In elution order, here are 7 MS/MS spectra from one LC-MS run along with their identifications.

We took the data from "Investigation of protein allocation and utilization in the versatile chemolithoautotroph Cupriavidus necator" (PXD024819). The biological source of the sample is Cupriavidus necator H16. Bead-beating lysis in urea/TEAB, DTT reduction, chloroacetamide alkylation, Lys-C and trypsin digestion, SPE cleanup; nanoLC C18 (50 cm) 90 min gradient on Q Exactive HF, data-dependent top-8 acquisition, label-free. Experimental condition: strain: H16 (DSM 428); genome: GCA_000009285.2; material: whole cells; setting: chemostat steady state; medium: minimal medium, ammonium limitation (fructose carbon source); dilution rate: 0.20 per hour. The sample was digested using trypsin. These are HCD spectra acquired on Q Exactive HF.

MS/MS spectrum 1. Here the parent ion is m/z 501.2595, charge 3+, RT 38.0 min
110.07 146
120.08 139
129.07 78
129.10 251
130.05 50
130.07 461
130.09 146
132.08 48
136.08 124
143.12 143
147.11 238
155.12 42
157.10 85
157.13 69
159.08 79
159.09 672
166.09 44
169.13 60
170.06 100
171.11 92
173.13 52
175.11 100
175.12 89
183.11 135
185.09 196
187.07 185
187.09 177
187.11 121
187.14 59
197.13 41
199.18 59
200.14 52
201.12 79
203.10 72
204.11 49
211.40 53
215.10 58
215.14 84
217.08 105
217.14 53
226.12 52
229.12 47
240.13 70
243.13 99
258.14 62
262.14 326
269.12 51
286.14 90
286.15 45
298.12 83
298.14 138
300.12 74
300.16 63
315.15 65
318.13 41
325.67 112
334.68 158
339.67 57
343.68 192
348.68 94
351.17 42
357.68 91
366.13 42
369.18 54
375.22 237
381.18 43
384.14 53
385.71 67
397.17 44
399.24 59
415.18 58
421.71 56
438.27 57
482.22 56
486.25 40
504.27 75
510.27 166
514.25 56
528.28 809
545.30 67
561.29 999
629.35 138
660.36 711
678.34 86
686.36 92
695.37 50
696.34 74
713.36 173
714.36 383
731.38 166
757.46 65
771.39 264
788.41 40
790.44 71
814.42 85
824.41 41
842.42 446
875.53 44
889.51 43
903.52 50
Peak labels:
y1-H2O	129.10
y1-NH3	130.09
y1	147.11
VG internal	157.10
GE-CO internal	159.08
immonium W	159.09
GE internal	187.07
LD-CO internal	201.12
LE-CO internal	215.14
LD internal	229.12
LE internal	243.13
y2	262.14
b2-NH3	269.12
VGE internal	286.14
b2	286.15
GEL internal	300.16
WQ internal	315.15
b5-H2O 2+	348.68
b5 2+	357.68
y3	375.22
y7-H2O 2+	385.71
b3	399.24
GELD internal	415.18
b6 2+	421.71
y4-H2O	486.25
y4	504.27
b4-H2O	510.27
b4	528.28
y5	561.29
y6	660.36
a5	686.36
b5-H2O	696.34
b5	714.36
y7-NH3	771.39
a6	814.42
b6-H2O	824.41
b6	842.42
Best hit: ERLEWQVGELDK, probability 0.99
Chemical formula: C66H104N18O22
Calculated monoisotopic mass: 1500.7573 Da
Mass error: -0.4 ppm
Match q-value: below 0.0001
From protein: DNA repair protein RecN (recN, Q0KCJ9)
Protein positions: 191-202
Measured neutral mass: 1500.757 Da

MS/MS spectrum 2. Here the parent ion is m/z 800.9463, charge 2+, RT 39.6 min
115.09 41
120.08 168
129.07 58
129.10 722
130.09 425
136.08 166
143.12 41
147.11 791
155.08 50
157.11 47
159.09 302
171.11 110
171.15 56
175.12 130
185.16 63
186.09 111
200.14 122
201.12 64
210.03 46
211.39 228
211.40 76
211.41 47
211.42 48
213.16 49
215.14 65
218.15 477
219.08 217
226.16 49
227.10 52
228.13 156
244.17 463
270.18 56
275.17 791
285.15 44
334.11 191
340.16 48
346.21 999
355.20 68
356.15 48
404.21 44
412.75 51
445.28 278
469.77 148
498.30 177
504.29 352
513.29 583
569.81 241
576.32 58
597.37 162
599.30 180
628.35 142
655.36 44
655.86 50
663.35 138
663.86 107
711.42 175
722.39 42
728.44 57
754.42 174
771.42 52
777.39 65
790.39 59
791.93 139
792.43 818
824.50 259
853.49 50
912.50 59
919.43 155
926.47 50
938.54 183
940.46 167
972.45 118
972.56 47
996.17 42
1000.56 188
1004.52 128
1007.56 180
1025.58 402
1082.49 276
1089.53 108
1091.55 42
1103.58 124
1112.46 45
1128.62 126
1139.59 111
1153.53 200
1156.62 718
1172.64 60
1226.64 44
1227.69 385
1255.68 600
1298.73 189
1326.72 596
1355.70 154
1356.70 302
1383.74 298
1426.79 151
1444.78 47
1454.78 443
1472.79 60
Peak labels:
AG internal	129.07
y1-H2O	129.10
y1-NH3	130.09
VA-CO internal	143.12
y1	147.11
VA internal	171.11
LV-CO internal	185.16
y2-H2O	200.14
y2-NH3	201.12
LV internal	213.16
y2	218.15
SM internal	219.08
NI internal	228.13
y3	275.17
y4	346.21
b7 2+	412.75
y5	445.28
b8 2+	469.77
b4	498.30
b9-H2O 2+	504.29
b9 2+	513.29
b10-H2O 2+	569.81
y6	576.32
b5	597.37
b11 2+	628.35
b12-NH3 2+	655.36
b12-NH3 2+ 13C	655.86
y7	663.35
b12 2+	663.86
b6	711.42
y8	777.39
parent-H2O 2+	791.93
parent-NH3 2+	792.43
b7	824.50
b8	938.54
y10	1004.52
b9-H2O	1007.56
b9	1025.58
y11	1103.58
a10	1128.62
b10-NH3	1139.59
b10	1156.62
a11	1227.69
b11	1255.68
a12	1298.73
b12	1326.72
b13	1383.74
a14	1426.79
y14	1444.78
b14	1454.78
Best hit: RLVEVNINSMVAGAK, probability 0.99
Chemical formula: C68H121N21O21S
Calculated monoisotopic mass: 1599.8767 Da
Mass error: +0.9 ppm
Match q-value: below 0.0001
From protein: ATP-dependent Clp protease ATP-binding subunit (clpC2, Q0K1F3)
Protein positions: 322-336
Measured neutral mass: 1599.878 Da

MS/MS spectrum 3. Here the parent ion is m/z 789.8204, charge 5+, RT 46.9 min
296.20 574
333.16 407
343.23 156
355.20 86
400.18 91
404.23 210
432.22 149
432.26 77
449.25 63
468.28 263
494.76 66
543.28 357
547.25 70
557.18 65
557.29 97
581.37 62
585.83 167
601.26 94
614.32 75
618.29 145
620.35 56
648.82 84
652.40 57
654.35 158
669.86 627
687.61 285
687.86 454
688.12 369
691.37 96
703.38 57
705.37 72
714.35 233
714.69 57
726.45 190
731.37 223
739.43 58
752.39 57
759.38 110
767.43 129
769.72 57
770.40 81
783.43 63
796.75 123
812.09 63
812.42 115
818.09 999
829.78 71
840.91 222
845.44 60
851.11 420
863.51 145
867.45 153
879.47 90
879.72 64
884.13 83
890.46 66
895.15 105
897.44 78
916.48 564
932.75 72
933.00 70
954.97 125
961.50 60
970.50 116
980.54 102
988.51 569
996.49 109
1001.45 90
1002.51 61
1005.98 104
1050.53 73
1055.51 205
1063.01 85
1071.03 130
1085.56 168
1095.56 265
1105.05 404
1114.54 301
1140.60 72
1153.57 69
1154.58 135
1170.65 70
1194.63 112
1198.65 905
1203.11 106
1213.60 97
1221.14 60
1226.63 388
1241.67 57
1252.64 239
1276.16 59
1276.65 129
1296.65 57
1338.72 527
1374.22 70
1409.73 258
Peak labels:
PVV internal	296.20
b3	333.16
y3	343.23
KEP internal	355.20
ANVD internal	400.18
a4	404.23
b4	432.22
y8 2+	432.26
PTIH internal	449.25
IKEP internal	468.28
b9 2+	494.76
b10 2+	543.28
b5	547.25
b6-NH3	601.26
y17 3+	614.32
b6	618.29
y6-NH3	652.40
y12 2+	669.86
a7	703.38
y7	726.45
b7	731.37
y15 2+	783.43
y22 3+	818.09
y23 3+	851.11
y8	863.51
y24 3+	884.13
y25 3+	916.48
b9-H2O	970.50
b9	988.51
y18 2+	1002.51
y19 2+	1071.03
b10	1085.56
a11	1170.65
y22-CH4SO 2+	1194.63
b11	1198.65
y22 2+	1226.63
y11	1241.67
y23 2+	1276.16
y12	1338.72
y25 2+	1374.22
Best hit: FANVDAIKEPIPVVPTIHYQM(+15.99)GGIPTNYHGQVVVPK, probability 0.99
Chemical formula: C182H282N46O50S
Calculated monoisotopic mass: 3944.0659 Da
Mass error: -0.1 ppm
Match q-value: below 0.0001
From protein: Succinate dehydrogenase flavoprotein subunit (sdhA, Q0K8F9)
Protein positions: 341-376
Measured neutral mass: 3944.066 Da

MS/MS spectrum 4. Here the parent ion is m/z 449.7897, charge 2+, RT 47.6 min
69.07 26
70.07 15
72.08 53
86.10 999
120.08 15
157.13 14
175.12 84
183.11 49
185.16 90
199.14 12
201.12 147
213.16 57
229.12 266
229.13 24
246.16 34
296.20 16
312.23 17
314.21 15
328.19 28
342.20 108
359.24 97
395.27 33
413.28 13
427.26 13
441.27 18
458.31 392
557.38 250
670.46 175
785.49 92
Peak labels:
immonium V	72.08
immonium L/I	86.10
y1	175.12
LV-CO internal	185.16
VV internal	199.14
a2	201.12
LV internal	213.16
b2	229.12
y2-NH3	229.13
y2	246.16
LVV internal	312.23
a3	314.21
DLV internal	328.19
b3	342.20
y3	359.24
a4	413.28
DLVV internal	427.26
b4	441.27
y4	458.31
y5	557.38
y6	670.46
y7	785.49
Best hit: IDLVVLAR, probability 0.99
Chemical formula: C41H75N11O11
Calculated monoisotopic mass: 897.5648 Da
Mass error: +0.1 ppm
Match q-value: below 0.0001
From protein: Formyltetrahydrofolate deformylase (purU, Q0JZT6)
Protein positions: 186-193
Measured neutral mass: 897.565 Da

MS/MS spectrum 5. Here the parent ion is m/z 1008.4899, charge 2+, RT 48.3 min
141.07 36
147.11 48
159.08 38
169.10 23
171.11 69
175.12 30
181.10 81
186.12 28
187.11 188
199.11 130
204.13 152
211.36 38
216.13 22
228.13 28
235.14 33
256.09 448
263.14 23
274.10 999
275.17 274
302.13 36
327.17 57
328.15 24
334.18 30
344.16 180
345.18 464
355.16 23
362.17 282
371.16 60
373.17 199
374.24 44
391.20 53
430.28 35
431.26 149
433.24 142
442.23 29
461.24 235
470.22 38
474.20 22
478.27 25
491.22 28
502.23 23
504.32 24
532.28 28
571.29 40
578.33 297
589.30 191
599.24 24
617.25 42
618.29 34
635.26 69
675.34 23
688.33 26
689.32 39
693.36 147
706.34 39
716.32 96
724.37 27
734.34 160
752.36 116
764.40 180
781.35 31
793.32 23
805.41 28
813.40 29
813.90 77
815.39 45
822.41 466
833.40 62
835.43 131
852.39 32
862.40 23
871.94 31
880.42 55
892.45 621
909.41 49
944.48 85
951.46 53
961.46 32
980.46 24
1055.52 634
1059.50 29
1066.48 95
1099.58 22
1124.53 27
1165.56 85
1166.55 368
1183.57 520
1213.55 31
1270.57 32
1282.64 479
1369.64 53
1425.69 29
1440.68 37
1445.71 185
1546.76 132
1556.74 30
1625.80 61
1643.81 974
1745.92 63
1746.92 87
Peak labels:
b2-H2O	141.07
y1	147.11
b2	159.08
VA internal	171.11
PT-H2O internal	181.10
y2-H2O	186.12
y2-NH3	187.11
PT internal	199.11
y2	204.13
VQ internal	228.13
YV-CO internal	235.14
b3-H2O	256.09
YV internal	263.14
b3	274.10
y3	275.17
SDV internal	302.13
PTY-H2O internal	344.16
a4	345.18
b4-H2O	355.16
PTY internal	362.17
b4	373.17
y4	374.24
YVQ internal	391.20
y5	431.26
a5	442.23
VPTY internal	461.24
b5	470.22
y6	578.33
PTYVQ internal	589.30
y7-H2O	675.34
y7	693.36
a7	706.34
b7-H2O	716.32
b7	734.34
PTYVQY internal	752.36
y8	764.40
a8	805.41
y16-H2O 2+	813.40
y16-NH3 2+	813.90
b8-H2O	815.39
y16 2+	822.41
b8	833.40
y9	835.43
y17 2+	871.94
y10	892.45
b9	961.46
y11	1055.52
b10	1124.53
y12-H2O	1165.56
y12-NH3	1166.55
y12	1183.57
y13	1282.64
y14	1445.71
y15	1546.76
y16-H2O	1625.80
y16	1643.81
Best hit: ASDVPTYVQYGAADFGVAGK, probability 0.99
Chemical formula: C91H134N22O30
Calculated monoisotopic mass: 2014.9636 Da
Mass error: +0.8 ppm
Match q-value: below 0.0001
From protein: ATP phosphoribosyltransferase (hisG, Q0K686)
Protein positions: 62-81
Measured neutral mass: 2014.965 Da

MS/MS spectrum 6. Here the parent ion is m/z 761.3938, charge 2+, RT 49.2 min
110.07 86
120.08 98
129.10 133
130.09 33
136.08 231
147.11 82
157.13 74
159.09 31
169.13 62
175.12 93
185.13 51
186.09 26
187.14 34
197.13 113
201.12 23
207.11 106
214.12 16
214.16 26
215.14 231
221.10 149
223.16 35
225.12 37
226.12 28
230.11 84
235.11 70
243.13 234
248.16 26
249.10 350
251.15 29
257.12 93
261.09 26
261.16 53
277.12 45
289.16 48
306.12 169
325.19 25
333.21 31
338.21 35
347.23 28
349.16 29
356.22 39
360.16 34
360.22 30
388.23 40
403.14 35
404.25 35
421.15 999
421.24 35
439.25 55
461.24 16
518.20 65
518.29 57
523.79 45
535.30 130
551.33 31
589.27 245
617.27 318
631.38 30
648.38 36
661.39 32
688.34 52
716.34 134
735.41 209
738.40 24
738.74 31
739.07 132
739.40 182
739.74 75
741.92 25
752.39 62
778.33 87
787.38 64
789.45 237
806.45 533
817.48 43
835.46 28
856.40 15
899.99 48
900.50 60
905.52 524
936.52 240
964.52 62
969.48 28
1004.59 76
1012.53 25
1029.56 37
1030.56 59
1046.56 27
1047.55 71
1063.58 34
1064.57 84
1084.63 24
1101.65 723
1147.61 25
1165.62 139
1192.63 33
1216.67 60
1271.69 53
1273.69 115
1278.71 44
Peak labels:
immonium H	110.07
immonium F	120.08
PV-CO internal	169.13
y1	175.12
PV internal	197.13
SI internal	201.12
VN internal	214.12
a2	221.10
b2	249.10
y2	289.16
b3	306.12
y3	388.23
b4-H2O	403.14
b4	421.15
b5	518.20
y4	535.30
y10 2+	551.33
a6	589.27
b6	617.27
y5	648.38
a7	688.34
b7	716.34
y6	735.41
parent-H2O 2+	752.39
b8	787.38
y7	806.45
b9-H2O	856.40
y8	905.52
b10-H2O	969.48
y9	1004.59
y10	1101.65
y11	1216.67
y12	1273.69
Best hit: (-17.03)-QHGDPVVASIFVNR, probability 0.99
Chemical formula: C68H104N20O20
Calculated monoisotopic mass: 1520.7736 Da
Mass error: -0.3 ppm
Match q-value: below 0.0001
From protein: Pantothenate synthetase (panC, Q0K7I6)
Protein positions: 42-55
Measured neutral mass: 1520.773 Da

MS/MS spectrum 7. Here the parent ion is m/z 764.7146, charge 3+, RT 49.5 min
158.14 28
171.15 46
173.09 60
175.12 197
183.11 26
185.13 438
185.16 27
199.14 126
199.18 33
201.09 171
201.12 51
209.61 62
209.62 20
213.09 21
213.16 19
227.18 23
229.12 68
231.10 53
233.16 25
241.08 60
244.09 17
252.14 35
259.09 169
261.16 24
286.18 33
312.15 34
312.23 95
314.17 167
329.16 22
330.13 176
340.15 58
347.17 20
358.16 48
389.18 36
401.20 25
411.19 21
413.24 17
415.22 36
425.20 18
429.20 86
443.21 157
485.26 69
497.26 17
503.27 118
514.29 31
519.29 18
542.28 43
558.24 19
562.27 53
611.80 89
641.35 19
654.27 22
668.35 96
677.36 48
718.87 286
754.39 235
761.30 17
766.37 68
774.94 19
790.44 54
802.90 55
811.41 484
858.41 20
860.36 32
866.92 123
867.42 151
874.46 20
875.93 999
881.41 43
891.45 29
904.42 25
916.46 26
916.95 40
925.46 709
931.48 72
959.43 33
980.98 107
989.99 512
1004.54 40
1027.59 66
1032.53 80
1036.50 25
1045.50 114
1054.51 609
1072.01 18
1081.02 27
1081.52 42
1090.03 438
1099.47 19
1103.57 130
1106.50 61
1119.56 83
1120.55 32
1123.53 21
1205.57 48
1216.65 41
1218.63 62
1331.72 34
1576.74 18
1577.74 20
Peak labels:
AT internal	173.09
y1	175.12
b2	185.13
IV-CO internal	185.16
AE internal	201.09
EV-CO internal	201.12
IV internal	213.16
EV internal	229.12
EE-CO internal	231.10
EE-H2O internal	241.08
EN internal	244.09
y4 2+	252.14
EE internal	259.09
a3	286.18
b3	314.17
y3-H2O	329.16
AEE internal	330.13
EEV-H2O internal	340.15
y3	347.17
EEV internal	358.16
a4	415.22
b4-H2O	425.20
AEEV internal	429.20
b4	443.21
y4-H2O	485.26
y4	503.27
a5	514.29
b5	542.28
y9 2+	562.27
y10 2+	611.80
y11 2+	668.35
y12 2+	718.87
y13 2+	754.39
y6-NH3	761.30
y14-NH3 2+	802.90
y14 2+	811.41
y7-NH3	860.36
y15-H2O 2+	866.92
y15-NH3 2+	867.42
y15 2+	875.93
y16-H2O 2+	916.46
y16-NH3 2+	916.95
y16 2+	925.46
y8-NH3	959.43
y17-H2O 2+	980.98
y17 2+	989.99
y18-H2O 2+	1045.50
y18 2+	1054.51
y19-H2O 2+	1081.02
y19-H2O 2+ 13C	1081.52
y19 2+	1090.03
y9-NH3	1106.50
y9	1123.53
y10-NH3	1205.57
Best hit: IAEEVENATIVFVVC(+57.02)DRGDR, probability 0.99
Chemical formula: C97H158N28O34S
Calculated monoisotopic mass: 2291.1216 Da
Mass error: +0.2 ppm
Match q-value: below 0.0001
From protein: Cysteine synthase (cysK1, Q0KDG7)
Protein positions: 272-291
Measured neutral mass: 2291.122 Da
Another precursor seems to contribute: VVIVDDVISAGTSVR (2+, m/z 765.43): b2 199.14, b3 312.23, y5 519.29, b6 641.35, y7 677.36, y8 790.44, y10 1004.54, y11 1119.56, y12 1218.63, y13 1331.72